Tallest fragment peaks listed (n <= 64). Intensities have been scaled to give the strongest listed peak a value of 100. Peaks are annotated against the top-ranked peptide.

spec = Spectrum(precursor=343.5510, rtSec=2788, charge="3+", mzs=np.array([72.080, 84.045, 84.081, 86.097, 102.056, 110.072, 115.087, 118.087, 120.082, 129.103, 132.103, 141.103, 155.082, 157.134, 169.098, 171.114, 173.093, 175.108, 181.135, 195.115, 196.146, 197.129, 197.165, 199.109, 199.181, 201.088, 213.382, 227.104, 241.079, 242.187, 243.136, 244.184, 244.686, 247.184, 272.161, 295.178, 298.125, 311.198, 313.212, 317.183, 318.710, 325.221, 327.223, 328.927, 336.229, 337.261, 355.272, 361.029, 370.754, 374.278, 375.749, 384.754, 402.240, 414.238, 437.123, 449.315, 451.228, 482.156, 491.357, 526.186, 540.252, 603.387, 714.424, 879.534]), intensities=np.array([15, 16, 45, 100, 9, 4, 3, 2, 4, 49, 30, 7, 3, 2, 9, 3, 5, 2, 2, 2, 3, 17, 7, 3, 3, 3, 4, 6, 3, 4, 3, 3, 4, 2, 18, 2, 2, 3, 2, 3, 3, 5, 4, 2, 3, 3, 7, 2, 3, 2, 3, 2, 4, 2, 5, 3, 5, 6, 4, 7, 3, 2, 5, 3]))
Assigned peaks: imm L/I (86.10); imm K-NH3 (84.08); y1 (132.10); imm E-H2O (84.05); imm E (102.06); b3 (355.27); b6-H2O^2 (327.22); b2 (242.19); y2-H2O (243.14); b6^2 (336.23); int(KTS) (317.18); b3-H2O (337.26); b8-H2O (879.53); b7-H2O^2 (375.75); b7^2 (384.75); int(KTSP) (414.24)
First choice: KLIKTSPEL (confidence 65%) or KLLSKTPEL (confidence 35%)
The evidence is split between these peptides.
Precursor neutral mass: 1027.631 Da

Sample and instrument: Sampled organism(s): Homo sapiens. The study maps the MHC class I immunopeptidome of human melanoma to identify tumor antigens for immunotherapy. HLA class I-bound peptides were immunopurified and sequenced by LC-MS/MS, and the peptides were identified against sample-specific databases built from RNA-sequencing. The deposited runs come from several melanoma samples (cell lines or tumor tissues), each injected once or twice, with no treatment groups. Sample details: extract: MHC class I immunoprecipitated peptides. The peptides were measured without protease digestion. Instrument = orbitrap.